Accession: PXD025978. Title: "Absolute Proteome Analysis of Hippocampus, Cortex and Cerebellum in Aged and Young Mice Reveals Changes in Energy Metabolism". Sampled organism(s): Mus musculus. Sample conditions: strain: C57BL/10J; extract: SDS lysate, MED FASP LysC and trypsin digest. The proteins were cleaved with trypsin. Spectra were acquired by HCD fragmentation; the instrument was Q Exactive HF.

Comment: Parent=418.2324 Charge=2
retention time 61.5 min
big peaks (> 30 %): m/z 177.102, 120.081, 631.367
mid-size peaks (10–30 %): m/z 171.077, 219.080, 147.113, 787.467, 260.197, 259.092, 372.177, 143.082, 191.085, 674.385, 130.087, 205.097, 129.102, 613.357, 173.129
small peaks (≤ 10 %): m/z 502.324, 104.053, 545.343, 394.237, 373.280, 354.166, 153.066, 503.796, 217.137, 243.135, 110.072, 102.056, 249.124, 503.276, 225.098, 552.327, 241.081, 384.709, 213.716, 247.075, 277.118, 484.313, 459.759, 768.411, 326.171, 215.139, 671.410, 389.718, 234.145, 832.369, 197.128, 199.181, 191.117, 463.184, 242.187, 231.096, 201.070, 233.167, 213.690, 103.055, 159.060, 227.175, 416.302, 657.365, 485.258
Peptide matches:
1. GFEEIIK (almost certain)
PTMs: none
Calculated mass: 834.4487 Da
Mass error: +1.8 ppm
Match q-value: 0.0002
Measured neutral mass: 834.450 Da
Order not shown by the fragments: none
Labelled peaks:
- y1, 147.11
- y2, 260.20
- y3, 373.28
- y4, 502.32
- y5, 631.37
- y6++, 389.72
- b2, 205.10
- b4, 463.18
- y1-H2O, 129.10
- y1-NH3, 130.09
- y2-H2O, 242.19
- y4-H2O, 484.31
- y5-H2O, 613.36
- a2, 177.10
- internal II-CO, 199.18
- internal EI-CO, 215.14
- internal II, 227.18
- internal EE-CO, 231.10
- internal EE-H2O, 241.08
- internal EI, 243.14
- internal FE-CO, 249.12
- internal EE, 259.09
- internal FE, 277.12
- internal EEI-H2O, 354.17
- internal EEI, 372.18
- internal EEII, 485.26
- immonium E, 102.06
- immonium F, 120.08